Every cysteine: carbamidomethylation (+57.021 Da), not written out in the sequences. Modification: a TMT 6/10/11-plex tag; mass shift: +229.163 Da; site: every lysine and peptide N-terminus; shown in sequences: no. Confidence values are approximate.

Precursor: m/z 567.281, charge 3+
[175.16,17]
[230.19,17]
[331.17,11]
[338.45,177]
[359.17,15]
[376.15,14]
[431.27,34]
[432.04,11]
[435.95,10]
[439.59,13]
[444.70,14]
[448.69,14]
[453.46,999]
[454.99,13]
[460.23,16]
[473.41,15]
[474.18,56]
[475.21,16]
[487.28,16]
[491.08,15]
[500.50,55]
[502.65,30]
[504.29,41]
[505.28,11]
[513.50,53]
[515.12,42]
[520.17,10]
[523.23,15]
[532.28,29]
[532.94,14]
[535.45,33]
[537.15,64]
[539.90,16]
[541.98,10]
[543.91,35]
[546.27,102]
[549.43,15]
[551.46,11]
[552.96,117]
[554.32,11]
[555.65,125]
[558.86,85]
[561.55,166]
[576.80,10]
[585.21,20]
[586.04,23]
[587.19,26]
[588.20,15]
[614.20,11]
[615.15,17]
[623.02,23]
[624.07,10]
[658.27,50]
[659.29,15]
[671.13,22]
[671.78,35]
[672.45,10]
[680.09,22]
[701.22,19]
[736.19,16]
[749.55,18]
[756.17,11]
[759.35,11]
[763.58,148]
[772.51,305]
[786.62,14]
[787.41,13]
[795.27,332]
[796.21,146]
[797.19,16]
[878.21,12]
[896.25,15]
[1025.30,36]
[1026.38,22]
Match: ETYGDTEAICRR - 0.99
Modified residues: only the fixed ones | Molecular formula: C67[13C]4H115N20[15N]O25S | Explained intensity: 56% | Bonds covered: 3 of 11 | Order not shown by the fragments: E1-D5, T6-E7, A8-R11
Peak labels: 338.45 y(5)²⁺ | 453.46 y(7)²⁺ | 474.18 y(3)-NH3 | 475.21 y(3)-NH3 13C | 504.29 b(7)-H2O²⁺ | 513.50 b(7)²⁺ | 561.55 parent-H2O³⁺ | 658.27 y(5)-NH3 | 659.29 y(5)-NH3 13C | 763.58 b(11)²⁺ | 795.27 b(5) | 796.21 b(5) 13C | 1025.30 b(7) | 1026.38 b(7) 13C

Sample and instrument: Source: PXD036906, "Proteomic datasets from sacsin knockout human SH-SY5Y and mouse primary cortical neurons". The sample was obtained from Mus musculus. The digestion used trypsin. Note that fragmentation was by CID. Fragment tolerance: 0.5 m/z.